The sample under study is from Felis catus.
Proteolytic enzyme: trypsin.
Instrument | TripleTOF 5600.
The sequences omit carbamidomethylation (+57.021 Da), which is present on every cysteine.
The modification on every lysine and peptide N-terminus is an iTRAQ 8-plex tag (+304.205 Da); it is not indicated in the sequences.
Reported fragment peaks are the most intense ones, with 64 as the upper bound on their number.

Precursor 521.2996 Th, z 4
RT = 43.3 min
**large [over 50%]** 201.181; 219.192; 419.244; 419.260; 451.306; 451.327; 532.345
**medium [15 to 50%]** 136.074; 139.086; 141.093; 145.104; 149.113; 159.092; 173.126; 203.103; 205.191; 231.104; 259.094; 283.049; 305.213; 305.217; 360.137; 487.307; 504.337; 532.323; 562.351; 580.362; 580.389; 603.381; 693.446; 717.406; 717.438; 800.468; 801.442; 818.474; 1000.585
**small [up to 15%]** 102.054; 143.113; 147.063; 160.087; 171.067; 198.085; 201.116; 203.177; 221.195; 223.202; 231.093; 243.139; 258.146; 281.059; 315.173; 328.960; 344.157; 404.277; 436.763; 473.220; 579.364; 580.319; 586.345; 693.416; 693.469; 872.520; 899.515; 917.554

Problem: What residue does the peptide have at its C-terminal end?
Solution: It is lysine (K).

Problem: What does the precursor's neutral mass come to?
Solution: Evaluating 4 × (m/z − 1.00728) gives 2081.169 Da.

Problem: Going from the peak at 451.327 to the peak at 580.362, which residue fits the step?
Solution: The gap comes to 129.035. The residue that fits is glutamate (E), residue mass 129.043.

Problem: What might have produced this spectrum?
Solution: {"NLANTVTEEILEK": "very high, 99%"}

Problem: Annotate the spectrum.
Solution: 102.054 [imm. E], 305.217 [cleaved tag], 419.260 [b1+], 451.327 [y1+], 504.337 [a2+], 532.345 [b2+], 562.351 [y2-H2O+], 580.362 [y2+], 586.345 [b3-NH3+], 603.381 [b3+], 693.446 [y3+], 717.406 [b4+], 800.468 [b5-H2O+], 801.442 [b5-NH3+], 818.474 [b5+], 899.515 [b6-H2O+], 917.554 [b6+], 1000.585 [b7-H2O+]

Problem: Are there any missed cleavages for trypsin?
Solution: Missed cleavages: none.

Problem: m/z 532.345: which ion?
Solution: Identity of m/z 532.345: b2+ - the first 2 residues (NL), charge 1+.

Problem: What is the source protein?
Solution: Synaptotagmin binding cytoplasmic RNA interacting protein (SYNCRIP, A0ABI7Y5X3), residues 356 to 368.

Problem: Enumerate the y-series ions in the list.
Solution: y1, y2 and y3.